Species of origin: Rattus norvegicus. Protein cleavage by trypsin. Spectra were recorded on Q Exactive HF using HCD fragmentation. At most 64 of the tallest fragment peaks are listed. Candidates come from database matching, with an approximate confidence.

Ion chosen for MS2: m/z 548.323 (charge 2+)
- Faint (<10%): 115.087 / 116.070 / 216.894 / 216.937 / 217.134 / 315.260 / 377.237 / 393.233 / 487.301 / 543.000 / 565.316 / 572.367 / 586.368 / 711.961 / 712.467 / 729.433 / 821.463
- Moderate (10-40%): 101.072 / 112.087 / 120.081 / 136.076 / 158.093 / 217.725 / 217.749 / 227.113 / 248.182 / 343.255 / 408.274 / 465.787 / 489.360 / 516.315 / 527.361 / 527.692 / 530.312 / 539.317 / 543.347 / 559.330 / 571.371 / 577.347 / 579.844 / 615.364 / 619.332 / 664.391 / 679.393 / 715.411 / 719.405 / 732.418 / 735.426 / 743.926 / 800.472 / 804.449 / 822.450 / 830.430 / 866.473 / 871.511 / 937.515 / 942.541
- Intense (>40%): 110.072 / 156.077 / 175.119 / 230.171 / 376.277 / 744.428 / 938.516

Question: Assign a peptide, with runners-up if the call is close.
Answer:
1. [TMT6plex]-FTSVASVR - confident, 98%

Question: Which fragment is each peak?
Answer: 112.09: imm. R-NH3; 120.08: imm. F; 158.09: y1-NH3; 175.12: y1; 230.17: intact tag; 377.24: b1; 539.32: precursor-H2O(2+); 565.32: b3; 664.39: b4; 719.41: y7; 735.43: b5; 804.45: b6-H2O; 822.45: b6

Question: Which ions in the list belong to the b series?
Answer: b1, b3, b4, b5 and b6.

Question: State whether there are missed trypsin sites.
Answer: No missed sites.

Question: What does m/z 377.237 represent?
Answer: m/z 377.237 is labelled b1, which refers to the first residue (F), charge 1+.

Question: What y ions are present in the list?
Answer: y1 and y7.